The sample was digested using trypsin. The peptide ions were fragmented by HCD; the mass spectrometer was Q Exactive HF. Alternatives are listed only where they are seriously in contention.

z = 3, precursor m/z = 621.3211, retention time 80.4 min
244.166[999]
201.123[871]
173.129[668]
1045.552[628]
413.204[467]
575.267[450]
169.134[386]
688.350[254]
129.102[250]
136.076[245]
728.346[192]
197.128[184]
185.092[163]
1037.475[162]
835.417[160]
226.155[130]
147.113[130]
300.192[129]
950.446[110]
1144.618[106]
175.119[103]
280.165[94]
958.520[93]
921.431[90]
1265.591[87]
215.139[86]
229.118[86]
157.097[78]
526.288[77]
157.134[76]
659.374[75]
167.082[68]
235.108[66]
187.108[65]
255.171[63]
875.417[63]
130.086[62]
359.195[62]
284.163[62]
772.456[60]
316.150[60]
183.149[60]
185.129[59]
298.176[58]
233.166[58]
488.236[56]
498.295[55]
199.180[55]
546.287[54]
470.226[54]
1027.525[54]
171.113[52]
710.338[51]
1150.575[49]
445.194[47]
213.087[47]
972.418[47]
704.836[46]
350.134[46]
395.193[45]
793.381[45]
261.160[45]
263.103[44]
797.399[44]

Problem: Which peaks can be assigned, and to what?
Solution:
147.113 y1
244.166 y2
359.195 y3
488.236 y4
575.267 y5
688.350 y6
835.417 y7
950.446 y8
201.123 b2
300.192 b3
1027.525 b10
129.102 y1-18
130.086 y1-17
226.155 y2-18
470.226 y4-18
173.129 a2
157.097 internal PS-28
167.082 internal PS-18
169.134 internal VP-28
185.092 internal PS
187.108 internal SV
197.128 internal VP
213.087 internal DP
215.139 internal LT
229.118 internal DL
233.166 internal FL-28
235.108 internal DF-28
261.160 internal FL
263.103 internal DF
284.163 internal VPS
445.194 internal DLTD

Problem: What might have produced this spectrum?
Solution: SLVPSVDLTDFLSEDPK
Reliability: high, 99%
Could also be: nothing close